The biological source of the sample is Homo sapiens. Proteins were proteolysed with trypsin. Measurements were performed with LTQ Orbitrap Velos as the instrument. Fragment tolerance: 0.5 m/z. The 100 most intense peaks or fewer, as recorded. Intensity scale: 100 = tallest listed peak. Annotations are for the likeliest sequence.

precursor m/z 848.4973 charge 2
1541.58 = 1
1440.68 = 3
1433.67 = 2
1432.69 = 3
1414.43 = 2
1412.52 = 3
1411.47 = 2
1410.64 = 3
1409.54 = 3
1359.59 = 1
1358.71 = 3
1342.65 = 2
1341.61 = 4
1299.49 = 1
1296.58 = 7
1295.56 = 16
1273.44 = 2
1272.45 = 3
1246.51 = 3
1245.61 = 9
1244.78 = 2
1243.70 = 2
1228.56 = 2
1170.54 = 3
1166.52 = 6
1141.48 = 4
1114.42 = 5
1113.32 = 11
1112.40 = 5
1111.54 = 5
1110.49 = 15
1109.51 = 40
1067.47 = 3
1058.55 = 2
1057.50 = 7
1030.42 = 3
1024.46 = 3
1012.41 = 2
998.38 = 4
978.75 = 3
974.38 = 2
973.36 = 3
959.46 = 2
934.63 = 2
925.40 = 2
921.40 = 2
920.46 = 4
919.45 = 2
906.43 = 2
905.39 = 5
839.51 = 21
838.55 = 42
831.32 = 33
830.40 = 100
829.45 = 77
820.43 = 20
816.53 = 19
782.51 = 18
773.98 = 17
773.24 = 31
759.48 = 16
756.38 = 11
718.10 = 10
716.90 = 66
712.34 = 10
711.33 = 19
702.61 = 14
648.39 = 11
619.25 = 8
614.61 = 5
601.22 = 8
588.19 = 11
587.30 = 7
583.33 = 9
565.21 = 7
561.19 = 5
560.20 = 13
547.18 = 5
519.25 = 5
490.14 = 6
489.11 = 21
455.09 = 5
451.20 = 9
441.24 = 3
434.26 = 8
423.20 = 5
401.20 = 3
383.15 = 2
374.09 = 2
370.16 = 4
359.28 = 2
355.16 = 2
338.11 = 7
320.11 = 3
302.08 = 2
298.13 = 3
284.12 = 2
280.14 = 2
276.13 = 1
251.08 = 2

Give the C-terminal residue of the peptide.
K (lysine).

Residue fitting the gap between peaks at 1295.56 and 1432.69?
Between the peaks lies a gap of 137.13, matching histidine (H), for which the residue mass is 137.06.

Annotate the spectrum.
- y3, 401.20
- y7, 920.46
- y8, 1057.50
- y12²⁺, 756.38
- b8, 905.39
- b9, 1067.47
- b11, 1295.56
- b11²⁺, 648.39
- b12, 1432.69
- b12²⁺, 716.90
- b13²⁺, 773.24
- b7-NH3, 759.48
- a4, 370.16
- b8 M+1, 906.43
- y7 M+1, 921.40
- y8 M+1, 1058.55
- b11 M+1, 1296.58
- b12 M+1, 1433.67

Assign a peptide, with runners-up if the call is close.
ALVNQLHER[+6.0201]VEHIK[+4.0251] (0.99)